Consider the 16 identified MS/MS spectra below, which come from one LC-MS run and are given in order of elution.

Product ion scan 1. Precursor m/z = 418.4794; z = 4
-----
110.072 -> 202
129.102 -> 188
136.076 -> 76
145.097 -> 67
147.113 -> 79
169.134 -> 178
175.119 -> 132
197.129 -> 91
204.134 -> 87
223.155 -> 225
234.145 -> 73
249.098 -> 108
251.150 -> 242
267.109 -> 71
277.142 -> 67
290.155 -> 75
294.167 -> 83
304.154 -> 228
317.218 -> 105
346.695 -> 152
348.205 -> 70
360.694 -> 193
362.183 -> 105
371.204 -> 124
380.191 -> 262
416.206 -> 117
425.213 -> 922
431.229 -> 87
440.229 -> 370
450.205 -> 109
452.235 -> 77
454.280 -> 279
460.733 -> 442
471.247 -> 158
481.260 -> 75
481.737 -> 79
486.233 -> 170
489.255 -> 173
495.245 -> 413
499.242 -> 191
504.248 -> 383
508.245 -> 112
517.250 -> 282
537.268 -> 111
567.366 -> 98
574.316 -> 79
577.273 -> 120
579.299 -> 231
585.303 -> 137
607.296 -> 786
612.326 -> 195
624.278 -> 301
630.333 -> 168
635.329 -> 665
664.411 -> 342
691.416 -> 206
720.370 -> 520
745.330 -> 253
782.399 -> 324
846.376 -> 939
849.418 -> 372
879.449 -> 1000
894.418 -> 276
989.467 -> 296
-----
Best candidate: HRPSEIEASPIHIGK
Confidence in the match: confident
PTMs: none | Intensity explained: 45% | Backbone bonds with an ion: 11 of 14
Matched peaks: 110.072 is H immonium, 129.102 is y1-H2O, 147.113 is y1, 204.134 is y2, 251.150 is y7+++, 277.142 is b2-NH3, 294.167 is b2, 304.154 is b5++, 317.218 is y3, 348.205 is internal PIH, 360.694 is b6++, 416.206 is b7-H2O++, 425.213 is b7++, 452.235 is b12+++, 454.280 is y4, 460.733 is b8++, 495.245 is b9-H2O++, 504.248 is b9++, 567.366 is y5, 579.299 is a5, 607.296 is b5, 664.411 is y6, 720.370 is b6, 849.418 is b7, 989.467 is b9-H2O

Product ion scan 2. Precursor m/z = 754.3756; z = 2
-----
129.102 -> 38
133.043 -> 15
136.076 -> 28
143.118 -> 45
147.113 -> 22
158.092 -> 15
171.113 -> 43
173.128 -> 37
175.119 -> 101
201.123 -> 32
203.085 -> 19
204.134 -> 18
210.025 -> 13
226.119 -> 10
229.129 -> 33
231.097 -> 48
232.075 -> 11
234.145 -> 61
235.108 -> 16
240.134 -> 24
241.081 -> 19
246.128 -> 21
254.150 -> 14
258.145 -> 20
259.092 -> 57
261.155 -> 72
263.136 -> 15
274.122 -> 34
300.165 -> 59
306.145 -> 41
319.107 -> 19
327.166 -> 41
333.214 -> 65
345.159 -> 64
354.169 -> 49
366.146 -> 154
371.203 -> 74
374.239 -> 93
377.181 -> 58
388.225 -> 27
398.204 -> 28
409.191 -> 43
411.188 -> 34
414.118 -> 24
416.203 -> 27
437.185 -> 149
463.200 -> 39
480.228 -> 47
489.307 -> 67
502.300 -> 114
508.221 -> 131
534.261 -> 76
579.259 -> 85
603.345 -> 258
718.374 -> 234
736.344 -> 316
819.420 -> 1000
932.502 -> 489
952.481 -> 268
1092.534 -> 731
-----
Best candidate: GLSSAC[Carbamidomethyl]ITDTGALGGK
Confidence in the match: confident
PTMs: carbamidomethylation on C6 | Intensity explained: 61% | Backbone bonds with an ion: 12 of 15
Matched peaks: 129.102 is y1-H2O, 133.043 is C(cam) immonium, 143.118 is a2, 147.113 is y1, 171.113 is b2, 173.128 is internal LS-CO, 201.123 is internal LS, 204.134 is y2, 232.075 is internal AC[Carbamidomethyl], 240.134 is b3-H2O, 246.128 is internal C[Carbamidomethyl]I-CO, 258.145 is b3, 261.155 is y3, 274.122 is internal C[Carbamidomethyl]I, 319.107 is internal SAC[Carbamidomethyl], 327.166 is b4-H2O, 345.159 is internal AC[Carbamidomethyl]I, 374.239 is y4, 398.204 is b5-H2O, 502.300 is y6, 603.345 is y7, 718.374 is y8, 819.420 is y9, 932.502 is y10, 1092.534 is y11

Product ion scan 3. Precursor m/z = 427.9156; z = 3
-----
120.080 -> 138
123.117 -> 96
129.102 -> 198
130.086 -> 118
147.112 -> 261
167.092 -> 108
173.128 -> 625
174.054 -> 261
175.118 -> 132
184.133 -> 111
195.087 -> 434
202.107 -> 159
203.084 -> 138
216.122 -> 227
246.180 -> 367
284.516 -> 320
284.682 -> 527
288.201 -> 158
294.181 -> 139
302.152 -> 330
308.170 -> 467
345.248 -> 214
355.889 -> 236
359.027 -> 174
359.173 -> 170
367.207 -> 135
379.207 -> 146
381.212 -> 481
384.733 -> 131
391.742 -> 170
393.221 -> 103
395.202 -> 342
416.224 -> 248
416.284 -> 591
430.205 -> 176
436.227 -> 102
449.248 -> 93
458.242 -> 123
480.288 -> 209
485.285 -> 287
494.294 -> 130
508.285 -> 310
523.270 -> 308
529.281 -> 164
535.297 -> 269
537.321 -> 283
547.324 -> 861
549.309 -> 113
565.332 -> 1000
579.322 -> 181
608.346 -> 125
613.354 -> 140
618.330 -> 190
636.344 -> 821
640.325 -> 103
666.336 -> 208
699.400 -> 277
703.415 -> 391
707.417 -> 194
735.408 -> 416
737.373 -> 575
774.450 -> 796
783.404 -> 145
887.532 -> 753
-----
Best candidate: SLGHLAGVMAVVK
Confidence in the match: confident
PTMs: none | Intensity explained: 51% | Backbone bonds with an ion: 9 of 12
Matched peaks: 129.102 is y1-H2O, 130.086 is y1-NH3, 147.112 is y1, 173.128 is y3++, 246.180 is y2, 302.152 is internal VMA, 308.170 is internal LGH, 345.248 is y3, 359.173 is internal AGVM, 367.207 is a4, 379.207 is internal GHLA, 395.202 is b4, 416.284 is y4, 480.288 is a5, 508.285 is b5, 547.324 is y5, 579.322 is b6, 608.346 is a7, 618.330 is b7-H2O, 636.344 is b7, 703.415 is y7, 707.417 is a8, 735.408 is b8, 774.450 is y8, 887.532 is y9

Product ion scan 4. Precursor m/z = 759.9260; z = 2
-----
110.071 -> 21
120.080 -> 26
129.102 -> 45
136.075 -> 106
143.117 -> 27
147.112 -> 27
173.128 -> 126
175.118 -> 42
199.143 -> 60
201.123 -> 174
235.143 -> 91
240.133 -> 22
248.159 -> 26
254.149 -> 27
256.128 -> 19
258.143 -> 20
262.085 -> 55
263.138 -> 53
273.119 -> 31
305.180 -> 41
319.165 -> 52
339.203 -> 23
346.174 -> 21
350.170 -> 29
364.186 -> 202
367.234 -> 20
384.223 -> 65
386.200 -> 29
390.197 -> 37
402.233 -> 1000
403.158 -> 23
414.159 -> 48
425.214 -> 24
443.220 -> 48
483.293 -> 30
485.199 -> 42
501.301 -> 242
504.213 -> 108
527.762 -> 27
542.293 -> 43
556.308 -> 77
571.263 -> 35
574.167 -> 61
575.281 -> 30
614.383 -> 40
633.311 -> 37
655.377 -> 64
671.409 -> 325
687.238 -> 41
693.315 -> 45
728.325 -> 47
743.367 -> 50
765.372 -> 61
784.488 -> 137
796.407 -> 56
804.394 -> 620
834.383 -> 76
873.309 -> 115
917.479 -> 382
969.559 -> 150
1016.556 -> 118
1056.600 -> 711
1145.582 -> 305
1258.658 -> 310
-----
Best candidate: TVYVSGQLGIVPGTK
Confidence in the match: confident
PTMs: none | Intensity explained: 53% | Backbone bonds with an ion: 12 of 14
Matched peaks: 129.102 is y1-H2O, 136.075 is Y immonium, 147.112 is y1, 173.128 is a2, 201.123 is b2, 235.143 is internal VY-CO, 248.159 is y2, 254.149 is internal VPG, 256.128 is internal PGT, 263.138 is internal VY, 273.119 is internal SGQ, 305.180 is y3, 346.174 is b3-H2O, 350.170 is internal YVS, 364.186 is b3, 367.234 is internal GIVP, 384.223 is y4-H2O, 386.200 is internal SGQL, 402.233 is y4, 483.293 is y5-H2O, 501.301 is y5, 614.383 is y6, 671.409 is y7, 784.488 is y8, 969.559 is y10, 1056.600 is y11

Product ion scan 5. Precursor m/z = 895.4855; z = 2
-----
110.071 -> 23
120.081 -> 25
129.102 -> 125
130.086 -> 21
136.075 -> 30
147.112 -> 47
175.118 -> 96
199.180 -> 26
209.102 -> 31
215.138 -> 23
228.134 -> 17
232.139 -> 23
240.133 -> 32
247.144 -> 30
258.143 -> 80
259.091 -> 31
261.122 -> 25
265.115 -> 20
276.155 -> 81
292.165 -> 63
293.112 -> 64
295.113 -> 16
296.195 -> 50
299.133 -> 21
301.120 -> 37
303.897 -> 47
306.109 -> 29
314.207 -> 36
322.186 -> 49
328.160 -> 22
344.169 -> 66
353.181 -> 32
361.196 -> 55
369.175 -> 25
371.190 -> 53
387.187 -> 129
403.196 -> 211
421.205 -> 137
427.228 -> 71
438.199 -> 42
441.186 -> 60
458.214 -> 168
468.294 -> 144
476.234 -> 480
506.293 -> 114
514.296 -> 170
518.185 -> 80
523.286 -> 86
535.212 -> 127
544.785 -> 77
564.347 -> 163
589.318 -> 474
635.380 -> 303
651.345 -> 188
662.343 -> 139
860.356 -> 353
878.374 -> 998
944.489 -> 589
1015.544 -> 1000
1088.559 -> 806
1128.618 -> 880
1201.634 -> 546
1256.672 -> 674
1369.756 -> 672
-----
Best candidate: KYEIQLANQILAEEK
Confidence in the match: confident
PTMs: none | Intensity explained: 68% | Backbone bonds with an ion: 11 of 14
Matched peaks: 129.102 is y1-H2O, 130.086 is y1-NH3, 136.075 is Y immonium, 147.112 is y1, 258.143 is y2-H2O, 259.091 is internal EE, 265.115 is internal YE-CO, 276.155 is y2, 292.165 is b2, 293.112 is internal YE, 353.181 is internal EIQ-H2O, 371.190 is internal EIQ, 387.187 is y3-H2O, 403.196 is b3-H2O, 421.205 is b3, 427.228 is internal QLAN, 458.214 is y4-H2O, 476.234 is y4, 544.785 is b9++, 589.318 is y5, 662.343 is b5, 944.489 is y8, 1015.544 is y9, 1088.559 is b9, 1128.618 is y10, 1201.634 is b10, 1256.672 is y11, 1369.756 is y12

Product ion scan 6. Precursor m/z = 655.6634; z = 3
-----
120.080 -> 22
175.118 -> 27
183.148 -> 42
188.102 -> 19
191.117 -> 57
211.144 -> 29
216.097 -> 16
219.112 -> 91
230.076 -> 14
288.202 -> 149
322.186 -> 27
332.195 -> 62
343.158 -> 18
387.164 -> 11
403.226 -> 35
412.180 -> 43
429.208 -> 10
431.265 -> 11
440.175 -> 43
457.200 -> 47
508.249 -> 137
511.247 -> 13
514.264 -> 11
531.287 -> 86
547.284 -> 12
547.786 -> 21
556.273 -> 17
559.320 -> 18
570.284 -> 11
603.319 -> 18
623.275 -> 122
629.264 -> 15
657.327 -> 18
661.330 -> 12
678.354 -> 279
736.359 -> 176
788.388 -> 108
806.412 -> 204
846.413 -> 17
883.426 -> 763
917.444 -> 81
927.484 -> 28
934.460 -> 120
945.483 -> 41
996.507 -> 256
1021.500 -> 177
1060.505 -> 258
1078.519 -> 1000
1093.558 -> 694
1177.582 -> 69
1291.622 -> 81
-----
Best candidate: AFIVGADNVGSQQFQDIR
Confidence in the match: confident
PTMs: none | Intensity explained: 53% | Backbone bonds with an ion: 15 of 17
Matched peaks: 120.080 is F immonium, 175.118 is y1, 191.117 is a2, 219.112 is b2, 230.076 is internal DN, 288.202 is y2, 332.195 is b3, 343.158 is internal VGAD, 403.226 is y3, 431.265 is b4, 514.264 is y4-NH3, 531.287 is y4, 559.320 is b6, 661.330 is y5-NH3, 678.354 is y5, 788.388 is b8, 806.412 is y6, 917.444 is y7-NH3, 934.460 is y7, 1021.500 is y8, 1060.505 is y9-H2O, 1078.519 is y9, 1177.582 is y10, 1291.622 is y11
Further peaks fit a co-eluting peptide: NTPIFIDGEFR [z=2] - 216.097 is b2, 322.186 is y2, 508.249 is y4, 623.275 is y5, 736.359 is y6, 883.426 is y7, 996.507 is y8, 1093.558 is y9

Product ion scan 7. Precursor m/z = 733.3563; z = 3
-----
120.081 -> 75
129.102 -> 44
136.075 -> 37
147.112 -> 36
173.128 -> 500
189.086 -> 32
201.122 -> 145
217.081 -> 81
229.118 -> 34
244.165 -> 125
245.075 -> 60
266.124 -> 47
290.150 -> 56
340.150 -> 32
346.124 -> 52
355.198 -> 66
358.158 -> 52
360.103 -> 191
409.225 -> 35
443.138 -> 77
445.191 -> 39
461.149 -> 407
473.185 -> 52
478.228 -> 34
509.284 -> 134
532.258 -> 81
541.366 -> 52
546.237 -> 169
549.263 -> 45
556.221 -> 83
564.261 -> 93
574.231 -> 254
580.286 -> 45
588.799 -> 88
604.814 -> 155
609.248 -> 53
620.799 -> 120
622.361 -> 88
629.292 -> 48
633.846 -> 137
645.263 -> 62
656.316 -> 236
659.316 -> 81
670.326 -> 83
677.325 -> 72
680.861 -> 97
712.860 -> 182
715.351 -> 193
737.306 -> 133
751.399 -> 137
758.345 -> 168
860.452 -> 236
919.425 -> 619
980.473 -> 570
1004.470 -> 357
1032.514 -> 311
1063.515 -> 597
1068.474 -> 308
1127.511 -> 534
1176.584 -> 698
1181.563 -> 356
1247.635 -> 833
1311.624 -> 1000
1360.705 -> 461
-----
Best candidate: SITDEDILALM[Oxidation]NDELHQPK
Confidence in the match: confident
PTMs: oxidation on M11 | Intensity explained: 58% | Backbone bonds with an ion: 12 of 18
Matched peaks: 129.102 is y1-H2O, 147.112 is y1, 173.128 is a2, 201.122 is b2, 244.165 is y2, 340.150 is internal EDI-H2O, 346.124 is internal TDE, 355.198 is y3-NH3, 358.158 is internal EDI, 360.103 is internal DED, 461.149 is internal TDED, 473.185 is internal DEDI, 509.284 is y4, 532.258 is y9-CH4SO++, 546.237 is b5, 564.261 is y9++, 588.799 is y10-CH4SO++, 620.799 is y10++, 622.361 is y5, 656.316 is y11++, 680.861 is y12-CH4SO++, 712.860 is y12++, 751.399 is y6, 980.473 is y8, 1063.515 is y9-CH4SO, 1127.511 is y9, 1247.635 is y11-CH4SO, 1311.624 is y11, 1360.705 is y12-CH4SO

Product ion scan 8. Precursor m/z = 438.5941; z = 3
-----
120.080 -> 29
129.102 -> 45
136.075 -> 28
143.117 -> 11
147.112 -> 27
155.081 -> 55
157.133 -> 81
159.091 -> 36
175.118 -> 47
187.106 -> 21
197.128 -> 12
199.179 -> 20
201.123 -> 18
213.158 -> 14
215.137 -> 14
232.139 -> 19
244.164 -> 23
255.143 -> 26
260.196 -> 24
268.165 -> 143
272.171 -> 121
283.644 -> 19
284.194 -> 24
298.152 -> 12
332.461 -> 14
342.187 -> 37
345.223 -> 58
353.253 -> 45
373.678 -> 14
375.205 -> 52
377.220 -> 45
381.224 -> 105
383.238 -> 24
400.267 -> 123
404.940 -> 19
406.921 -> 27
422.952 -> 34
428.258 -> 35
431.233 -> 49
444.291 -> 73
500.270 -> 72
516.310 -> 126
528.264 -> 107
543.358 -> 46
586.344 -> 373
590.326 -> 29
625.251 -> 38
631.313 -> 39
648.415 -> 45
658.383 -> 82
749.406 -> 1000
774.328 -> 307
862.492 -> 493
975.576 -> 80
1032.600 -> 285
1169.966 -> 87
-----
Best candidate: AIPGLIYWKPR
Confidence in the match: confident
PTMs: none | Intensity explained: 63% | Backbone bonds with an ion: 9 of 10
Matched peaks: 136.075 is Y immonium, 155.081 is internal PG, 157.133 is a2, 159.091 is W immonium, 175.118 is y1, 255.143 is y2-NH3, 268.165 is internal IPG, 272.171 is y2, 284.194 is internal GLI, 375.205 is y5++, 377.220 is y9+++, 383.238 is y3-NH3, 400.267 is y3, 586.344 is y4, 749.406 is y5, 862.492 is y6, 975.576 is y7, 1032.600 is y8

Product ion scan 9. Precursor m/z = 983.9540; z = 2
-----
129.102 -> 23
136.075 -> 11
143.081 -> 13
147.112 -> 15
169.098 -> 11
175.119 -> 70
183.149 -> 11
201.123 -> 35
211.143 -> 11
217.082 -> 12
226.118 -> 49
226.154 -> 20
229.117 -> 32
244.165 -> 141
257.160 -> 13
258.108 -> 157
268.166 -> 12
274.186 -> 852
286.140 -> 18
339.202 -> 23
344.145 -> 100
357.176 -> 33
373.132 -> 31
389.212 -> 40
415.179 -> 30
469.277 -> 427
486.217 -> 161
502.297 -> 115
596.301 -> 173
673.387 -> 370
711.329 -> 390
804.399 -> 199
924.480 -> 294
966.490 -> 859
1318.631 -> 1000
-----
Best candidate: AADLDVC[Carbamidomethyl]TVM[Oxidation]AMGFPQPK
Confidence in the match: fairly confident
PTMs: carbamidomethylation on C7 and oxidation on M10 | Intensity explained: 38% | Backbone bonds with an ion: 7 of 17
Matched peaks: 129.102 is y1-H2O, 143.081 is b2, 147.112 is y1, 226.154 is y2-H2O, 244.165 is y2, 258.108 is b3, 469.277 is y4, 486.217 is b5, 804.399 is y7, 1318.631 is y12-CH4SO

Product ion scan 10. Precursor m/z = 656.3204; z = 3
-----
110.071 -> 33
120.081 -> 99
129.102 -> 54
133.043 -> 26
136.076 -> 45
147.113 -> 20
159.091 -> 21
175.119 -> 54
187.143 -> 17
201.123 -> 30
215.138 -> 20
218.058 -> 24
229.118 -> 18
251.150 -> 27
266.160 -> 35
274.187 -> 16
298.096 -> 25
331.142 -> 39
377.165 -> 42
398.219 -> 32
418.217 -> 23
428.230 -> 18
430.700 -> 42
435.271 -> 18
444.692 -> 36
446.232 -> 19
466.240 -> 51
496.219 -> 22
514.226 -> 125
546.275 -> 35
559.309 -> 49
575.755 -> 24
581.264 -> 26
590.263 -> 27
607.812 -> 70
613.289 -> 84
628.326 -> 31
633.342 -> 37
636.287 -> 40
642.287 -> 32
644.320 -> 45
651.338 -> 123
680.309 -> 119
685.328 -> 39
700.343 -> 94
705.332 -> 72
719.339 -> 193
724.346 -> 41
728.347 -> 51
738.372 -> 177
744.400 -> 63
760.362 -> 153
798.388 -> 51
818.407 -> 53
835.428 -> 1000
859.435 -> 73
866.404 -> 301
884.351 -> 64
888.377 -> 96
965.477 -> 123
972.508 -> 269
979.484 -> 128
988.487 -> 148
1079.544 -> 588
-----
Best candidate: C[Carbamidomethyl]GIFLHC[Carbamidomethyl]PFPSSEIFR
Confidence in the match: fairly confident
PTMs: carbamidomethylation on C1 and carbamidomethylation on C7 | Intensity explained: 51% | Backbone bonds with an ion: 9 of 15
Matched peaks: 110.071 is H immonium, 120.081 is F immonium, 133.043 is a1, 175.119 is y1, 218.058 is b2, 251.150 is internal LH, 298.096 is internal HC[Carbamidomethyl], 331.142 is b3, 398.219 is internal FLH, 418.217 is y7++, 435.271 is y3, 444.692 is b7++, 633.342 is y5-H2O, 651.338 is y5, 680.309 is y11-NH3++, 728.347 is b6, 738.372 is y6, 818.407 is y7-NH3, 835.428 is y7, 888.377 is b7, 965.477 is y8-NH3, 1079.544 is y9

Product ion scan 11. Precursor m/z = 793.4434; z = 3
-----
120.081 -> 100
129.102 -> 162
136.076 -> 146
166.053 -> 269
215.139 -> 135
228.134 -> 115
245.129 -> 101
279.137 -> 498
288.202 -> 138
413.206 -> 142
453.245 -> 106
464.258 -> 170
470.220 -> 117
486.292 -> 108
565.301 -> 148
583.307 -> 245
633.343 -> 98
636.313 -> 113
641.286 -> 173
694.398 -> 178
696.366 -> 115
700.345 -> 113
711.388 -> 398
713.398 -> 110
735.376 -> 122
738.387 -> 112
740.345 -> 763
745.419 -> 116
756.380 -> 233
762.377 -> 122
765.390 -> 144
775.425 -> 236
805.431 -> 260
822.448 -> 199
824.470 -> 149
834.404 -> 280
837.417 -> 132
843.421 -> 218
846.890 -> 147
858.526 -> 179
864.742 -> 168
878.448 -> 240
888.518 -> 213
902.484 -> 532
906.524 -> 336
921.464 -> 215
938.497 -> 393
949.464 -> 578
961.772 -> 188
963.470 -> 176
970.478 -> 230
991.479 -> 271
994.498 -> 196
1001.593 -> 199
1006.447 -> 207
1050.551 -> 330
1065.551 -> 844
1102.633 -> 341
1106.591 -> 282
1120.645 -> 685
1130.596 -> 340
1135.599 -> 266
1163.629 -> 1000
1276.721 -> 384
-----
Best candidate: LGGVGAAGQLGGPQLKPSEVGLILM[Oxidation]
Confidence in the match: fairly confident
PTMs: oxidation on M25 | Intensity explained: 27% | Backbone bonds with an ion: 8 of 24
Matched peaks: 166.053 is y1, 215.139 is y2-CH4SO, 228.134 is b3, 279.137 is y2, 413.206 is internal PSEV, 565.301 is b8-H2O, 694.398 is b16-NH3++, 711.388 is b9, 824.470 is b10, 921.464 is b12-NH3, 938.497 is b12, 1102.633 is y10, 1163.629 is b14, 1276.721 is b15

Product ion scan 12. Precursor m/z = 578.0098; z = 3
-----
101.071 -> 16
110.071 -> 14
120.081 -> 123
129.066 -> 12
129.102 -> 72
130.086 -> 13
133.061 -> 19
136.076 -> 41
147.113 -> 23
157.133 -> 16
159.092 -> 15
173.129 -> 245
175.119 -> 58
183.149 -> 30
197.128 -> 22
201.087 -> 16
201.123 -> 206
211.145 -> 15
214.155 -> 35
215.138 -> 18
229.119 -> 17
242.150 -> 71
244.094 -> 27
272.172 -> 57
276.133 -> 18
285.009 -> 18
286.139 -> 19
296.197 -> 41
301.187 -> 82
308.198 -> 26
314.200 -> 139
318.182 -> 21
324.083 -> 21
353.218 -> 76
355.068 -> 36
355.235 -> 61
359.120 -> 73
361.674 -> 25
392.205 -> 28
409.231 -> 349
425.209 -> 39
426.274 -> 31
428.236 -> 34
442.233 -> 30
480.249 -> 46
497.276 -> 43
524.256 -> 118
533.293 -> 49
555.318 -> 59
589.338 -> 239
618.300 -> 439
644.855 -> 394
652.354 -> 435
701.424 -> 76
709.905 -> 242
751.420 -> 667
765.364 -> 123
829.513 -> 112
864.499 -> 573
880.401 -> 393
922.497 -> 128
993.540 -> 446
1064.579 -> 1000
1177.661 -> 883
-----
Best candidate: SLLLQLAEIVKDHPR
Confidence in the match: confident
PTMs: none | Intensity explained: 71% | Backbone bonds with an ion: 12 of 14
Matched peaks: 101.071 is Q immonium, 110.071 is H immonium, 173.129 is a2, 175.119 is y1, 201.087 is internal AE, 201.123 is b2, 214.155 is internal LQ-CO, 242.150 is internal LQ, 272.172 is y2, 296.197 is b3-H2O, 355.235 is internal LLQ, 392.205 is y3-NH3, 409.231 is y3, 426.274 is internal LQLA, 497.276 is y8++, 524.256 is y4, 589.338 is y10++, 644.855 is y11-NH3++, 652.354 is y5, 709.905 is y12++, 751.420 is y6, 864.499 is y7, 993.540 is y8, 1064.579 is y9, 1177.661 is y10

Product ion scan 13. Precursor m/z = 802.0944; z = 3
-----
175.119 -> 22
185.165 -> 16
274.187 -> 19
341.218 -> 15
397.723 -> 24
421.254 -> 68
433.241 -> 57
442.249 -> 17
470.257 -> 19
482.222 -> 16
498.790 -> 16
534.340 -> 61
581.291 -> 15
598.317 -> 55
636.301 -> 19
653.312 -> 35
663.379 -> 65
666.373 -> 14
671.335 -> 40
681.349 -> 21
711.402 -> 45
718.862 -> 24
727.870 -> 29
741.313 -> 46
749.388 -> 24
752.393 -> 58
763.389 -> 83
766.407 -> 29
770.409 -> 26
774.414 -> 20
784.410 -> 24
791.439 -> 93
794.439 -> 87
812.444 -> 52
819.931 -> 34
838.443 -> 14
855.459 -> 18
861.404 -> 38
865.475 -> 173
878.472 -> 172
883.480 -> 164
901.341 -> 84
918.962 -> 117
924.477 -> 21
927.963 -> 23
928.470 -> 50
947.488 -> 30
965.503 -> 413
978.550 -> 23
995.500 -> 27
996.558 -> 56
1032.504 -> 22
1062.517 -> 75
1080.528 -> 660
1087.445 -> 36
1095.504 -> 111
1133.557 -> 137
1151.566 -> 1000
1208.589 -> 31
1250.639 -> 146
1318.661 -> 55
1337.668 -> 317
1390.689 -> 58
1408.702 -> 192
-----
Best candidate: IVQEGALTALASVADSSQELFVR
Confidence in the match: confident
PTMs: none | Intensity explained: 77% | Backbone bonds with an ion: 19 of 22
Matched peaks: 175.119 is y1, 185.165 is a2, 274.187 is y2, 341.218 is b3, 421.254 is y3, 470.257 is b4, 534.340 is y4, 581.291 is b6-NH3, 598.317 is b6, 663.379 is y5, 711.402 is b7, 752.393 is y14-H2O++, 774.414 is y6-NH3, 791.439 is y6, 794.439 is b8-H2O, 812.444 is b8, 865.475 is b9-H2O, 878.472 is y7, 883.480 is b9, 947.488 is y8-H2O, 965.503 is y8, 1062.517 is y9-H2O, 1080.528 is y9, 1133.557 is y10-H2O, 1151.566 is y10, 1250.639 is y11, 1337.668 is y12, 1390.689 is y13-H2O, 1408.702 is y13

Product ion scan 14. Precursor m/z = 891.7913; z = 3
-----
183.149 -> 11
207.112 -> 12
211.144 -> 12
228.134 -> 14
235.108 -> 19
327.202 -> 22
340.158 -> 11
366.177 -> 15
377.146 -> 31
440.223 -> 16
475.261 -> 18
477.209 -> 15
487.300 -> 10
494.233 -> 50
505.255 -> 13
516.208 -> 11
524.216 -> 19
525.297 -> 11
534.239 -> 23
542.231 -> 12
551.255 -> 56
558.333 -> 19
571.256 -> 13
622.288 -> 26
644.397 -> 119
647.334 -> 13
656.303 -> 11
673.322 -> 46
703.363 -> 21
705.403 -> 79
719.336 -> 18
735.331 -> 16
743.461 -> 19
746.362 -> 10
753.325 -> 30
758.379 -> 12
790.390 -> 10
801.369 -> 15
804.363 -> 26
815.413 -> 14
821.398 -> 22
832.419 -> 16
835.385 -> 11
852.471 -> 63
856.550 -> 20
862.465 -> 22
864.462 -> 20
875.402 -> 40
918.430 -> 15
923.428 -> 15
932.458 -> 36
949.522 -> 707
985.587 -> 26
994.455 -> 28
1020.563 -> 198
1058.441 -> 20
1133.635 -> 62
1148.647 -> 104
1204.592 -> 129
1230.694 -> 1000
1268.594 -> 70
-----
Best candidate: SFANTGLMAGPGPNQPLAPFFAALQR
Confidence in the match: fairly confident
PTMs: none | Intensity explained: 68% | Backbone bonds with an ion: 10 of 25
Matched peaks: 183.149 is internal PL-CO, 207.112 is a2, 211.144 is internal PL, 235.108 is b2, 340.158 is internal PNQ, 366.177 is internal FFA, 475.261 is y8++, 487.300 is y4, 494.233 is internal PGPNQ, 558.333 is y5, 673.322 is b7-H2O, 705.403 is y6, 804.363 is b8-H2O, 852.471 is y7, 862.465 is y16++, 875.402 is b9-H2O, 949.522 is y8, 1020.563 is y9, 1133.635 is y10, 1230.694 is y11

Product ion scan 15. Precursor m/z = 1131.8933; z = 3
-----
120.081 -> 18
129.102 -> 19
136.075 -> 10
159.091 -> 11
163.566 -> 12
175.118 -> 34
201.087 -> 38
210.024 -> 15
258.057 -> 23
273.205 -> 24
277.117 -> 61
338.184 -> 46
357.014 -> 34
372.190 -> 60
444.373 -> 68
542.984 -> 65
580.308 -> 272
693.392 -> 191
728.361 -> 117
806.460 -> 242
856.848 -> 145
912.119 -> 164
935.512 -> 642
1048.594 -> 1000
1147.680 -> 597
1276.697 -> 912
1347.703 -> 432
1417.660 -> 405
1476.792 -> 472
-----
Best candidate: EFLWQEGHTAFATQAEAEAEVLEILELYR
Confidence in the match: fairly confident
PTMs: none | Intensity explained: 78% | Backbone bonds with an ion: 11 of 28
Matched peaks: 120.081 is F immonium, 136.075 is Y immonium, 159.091 is W immonium, 175.118 is y1, 201.087 is internal AE, 277.117 is b2, 338.184 is y2, 372.190 is b3-H2O, 580.308 is y4, 693.392 is y5, 935.512 is y7, 1048.594 is y8, 1147.680 is y9, 1276.697 is y10, 1417.660 is b12, 1476.792 is y12

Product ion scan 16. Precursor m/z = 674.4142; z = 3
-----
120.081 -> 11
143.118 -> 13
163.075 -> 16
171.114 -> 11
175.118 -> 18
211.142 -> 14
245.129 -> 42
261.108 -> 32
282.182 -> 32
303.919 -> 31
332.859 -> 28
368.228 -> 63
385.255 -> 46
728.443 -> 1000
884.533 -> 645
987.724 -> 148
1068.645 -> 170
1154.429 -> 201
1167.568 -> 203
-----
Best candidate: GLIFGAPLAIALGVPFVPLR
Confidence in the match: fairly confident
PTMs: none | Intensity explained: 76% | Backbone bonds with an ion: 6 of 19
Matched peaks: 120.081 is F immonium, 143.118 is a2, 171.114 is b2, 175.118 is y1, 211.142 is internal PL, 245.129 is internal PF, 282.182 is internal APL, 368.228 is y3-NH3, 385.255 is y3, 728.443 is y6, 884.533 is y8, 1068.645 is y10

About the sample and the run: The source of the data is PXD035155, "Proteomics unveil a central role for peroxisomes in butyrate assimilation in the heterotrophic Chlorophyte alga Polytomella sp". The origin of the sample is Polytomella sp. SAG 198.80. Conditions of this sample: strain: SAG 198.80; material: cells; medium: HBP medium with butyrate (1 gC/L); time: exponential growth phase. Protein digestion was performed with trypsin. Recorded on Q Exactive HF.